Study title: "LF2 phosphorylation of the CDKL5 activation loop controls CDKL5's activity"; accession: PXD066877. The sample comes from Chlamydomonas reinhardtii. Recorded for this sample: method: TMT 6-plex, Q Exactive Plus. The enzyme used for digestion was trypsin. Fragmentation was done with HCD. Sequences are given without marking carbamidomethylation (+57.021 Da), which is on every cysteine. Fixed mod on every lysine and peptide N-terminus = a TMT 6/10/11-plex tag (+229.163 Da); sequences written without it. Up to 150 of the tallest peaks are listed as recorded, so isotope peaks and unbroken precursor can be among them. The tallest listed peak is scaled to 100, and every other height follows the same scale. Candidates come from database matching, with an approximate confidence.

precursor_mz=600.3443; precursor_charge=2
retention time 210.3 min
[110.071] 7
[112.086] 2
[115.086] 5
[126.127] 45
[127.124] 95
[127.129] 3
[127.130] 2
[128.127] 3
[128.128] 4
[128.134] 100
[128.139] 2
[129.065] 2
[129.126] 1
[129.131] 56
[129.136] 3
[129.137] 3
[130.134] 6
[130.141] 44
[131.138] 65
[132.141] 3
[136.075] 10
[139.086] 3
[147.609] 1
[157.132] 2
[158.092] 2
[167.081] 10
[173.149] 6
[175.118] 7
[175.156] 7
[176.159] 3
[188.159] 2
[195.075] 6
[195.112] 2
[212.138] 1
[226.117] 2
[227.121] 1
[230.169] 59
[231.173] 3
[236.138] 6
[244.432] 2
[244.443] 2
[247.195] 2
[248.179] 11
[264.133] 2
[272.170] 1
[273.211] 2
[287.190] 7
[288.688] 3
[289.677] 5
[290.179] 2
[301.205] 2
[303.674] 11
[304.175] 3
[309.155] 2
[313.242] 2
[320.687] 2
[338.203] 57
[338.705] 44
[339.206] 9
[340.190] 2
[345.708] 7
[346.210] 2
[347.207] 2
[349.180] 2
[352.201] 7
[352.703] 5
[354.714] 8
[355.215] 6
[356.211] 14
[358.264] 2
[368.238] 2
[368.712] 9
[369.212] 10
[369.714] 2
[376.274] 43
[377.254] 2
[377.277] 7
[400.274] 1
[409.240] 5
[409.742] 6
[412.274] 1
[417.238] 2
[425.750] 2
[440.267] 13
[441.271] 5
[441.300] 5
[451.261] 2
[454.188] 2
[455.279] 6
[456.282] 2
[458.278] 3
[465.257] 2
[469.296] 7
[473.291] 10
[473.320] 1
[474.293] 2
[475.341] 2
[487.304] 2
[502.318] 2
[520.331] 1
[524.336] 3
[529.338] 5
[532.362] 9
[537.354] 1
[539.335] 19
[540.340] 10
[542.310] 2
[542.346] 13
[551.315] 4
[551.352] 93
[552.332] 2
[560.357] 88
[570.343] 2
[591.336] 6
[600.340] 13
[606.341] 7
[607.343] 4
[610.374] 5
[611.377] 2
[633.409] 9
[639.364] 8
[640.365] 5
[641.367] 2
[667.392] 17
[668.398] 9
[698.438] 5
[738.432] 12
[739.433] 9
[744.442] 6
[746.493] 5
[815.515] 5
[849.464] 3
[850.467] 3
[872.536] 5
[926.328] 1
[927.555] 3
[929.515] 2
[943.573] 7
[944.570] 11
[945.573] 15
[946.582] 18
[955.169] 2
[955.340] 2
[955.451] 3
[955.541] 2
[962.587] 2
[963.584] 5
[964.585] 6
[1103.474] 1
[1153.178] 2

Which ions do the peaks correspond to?
126.127 [reporter]; 127.124 [reporter]; 127.129 [reporter]; 127.130 [reporter]; 128.127 [reporter]; 128.128 [reporter]; 128.134 [reporter]; 128.139 [reporter]; 129.126 [reporter]; 129.131 [reporter]; 129.136 [reporter]; 129.137 [reporter]; 130.134 [reporter]; 130.141 [reporter]; 131.138 [reporter]; 132.141 [reporter 13C]; 230.169 [intact tag]; 231.173 [intact tag 13C]; 287.190 [b(1)]; 356.211 [b(2)-H3PO4]; 358.264 [y(1)-H2O]; 376.274 [y(1)]; 377.277 [y(1) 13C]; 454.188 [b(2)]; 469.296 [b(3)-H3PO4]; 475.341 [y(2)]; 532.362 [y(3)]; 551.352 [p-H3PO4^2]; 570.343 [b(4)-H3PO4]; 591.336 [p-H2O^2]; 600.340 [p^2]; 633.409 [y(4)]; 746.493 [y(5)]; 815.515 [y(6)-H3PO4]

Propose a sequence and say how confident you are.
GS[Phospho]LTGVK (0.99)

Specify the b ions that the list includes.
b1 and b2.

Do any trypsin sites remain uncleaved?
Count: 0.

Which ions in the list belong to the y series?
y1, y2, y3, y4 and y5.

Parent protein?
Protein kinase domain-containing protein (CHLRE_03g166750v5, A0A2K3DWR6), residues 88 to 94.